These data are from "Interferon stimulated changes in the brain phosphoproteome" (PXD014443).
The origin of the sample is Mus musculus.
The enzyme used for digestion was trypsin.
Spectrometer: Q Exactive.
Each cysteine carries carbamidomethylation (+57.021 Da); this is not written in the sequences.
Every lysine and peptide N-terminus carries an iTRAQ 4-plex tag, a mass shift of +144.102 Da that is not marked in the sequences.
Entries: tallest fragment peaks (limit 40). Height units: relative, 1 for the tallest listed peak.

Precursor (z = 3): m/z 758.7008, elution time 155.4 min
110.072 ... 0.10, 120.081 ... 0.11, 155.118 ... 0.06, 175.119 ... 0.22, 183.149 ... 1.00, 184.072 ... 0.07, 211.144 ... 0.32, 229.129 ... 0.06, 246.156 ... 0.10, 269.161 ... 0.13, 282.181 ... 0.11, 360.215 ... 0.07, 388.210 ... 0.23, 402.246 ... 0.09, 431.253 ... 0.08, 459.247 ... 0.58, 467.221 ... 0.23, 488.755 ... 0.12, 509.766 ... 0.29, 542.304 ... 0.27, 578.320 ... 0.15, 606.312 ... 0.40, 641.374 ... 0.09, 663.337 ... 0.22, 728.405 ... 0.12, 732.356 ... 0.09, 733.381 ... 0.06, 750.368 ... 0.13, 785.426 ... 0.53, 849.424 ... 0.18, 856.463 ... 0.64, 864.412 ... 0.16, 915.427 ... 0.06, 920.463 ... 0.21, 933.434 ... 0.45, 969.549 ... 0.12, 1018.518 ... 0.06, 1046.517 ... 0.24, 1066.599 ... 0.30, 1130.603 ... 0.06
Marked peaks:
| m/z | ion |
|---|---|
| 183.149 | internal LP-CO |
| 856.463 | y10-CH4SO |
| 459.247 | b3 |
| 785.426 | y9-CH4SO |
| 933.434 | b8-H3PO4 |
| 606.312 | b4 |
| 211.144 | internal LP |
| 1066.599 | y12-CH4SO |
| 542.304 | y6-CH4SO |
| 1046.517 | b9-H3PO4 |
| 388.210 | b2 |
| 175.119 | y1 |
| 663.337 | b5 |
| 920.463 | y10 |
| 849.424 | y9 |
| 864.412 | b7 |
| 578.320 | a4 |
| 750.368 | b6 |
| 969.549 | y11-CH4SO |
| 728.405 | y8-CH4SO |
| 282.181 | internal PIA |
| 120.081 | immonium F |
| 246.156 | y2 |
| 732.356 | b6-H2O |
| 641.374 | y7-CH4SO |
| 402.246 | y4 |
| 431.253 | a3 |
| 360.215 | a2 |
| 229.129 | y2-NH3 |
| 1130.603 | y12 |
Plausible peptides:
1. GWAFGSNS[Phospho]LPIAGSVGM[Oxidation]GVAR (prob. 0.99)
Error: +0.9 ppm | Share of listed intensity explained: 86% | Cleavages seen: 12 of 20 | From protein: Protein Smaug homolog 2 (Samd4b, Q80XS6) | Protein's organism: Mus musculus | Residues whose order the peaks leave open: G1-W2, S8-L9, P10-I11, G13-M17, G18-V19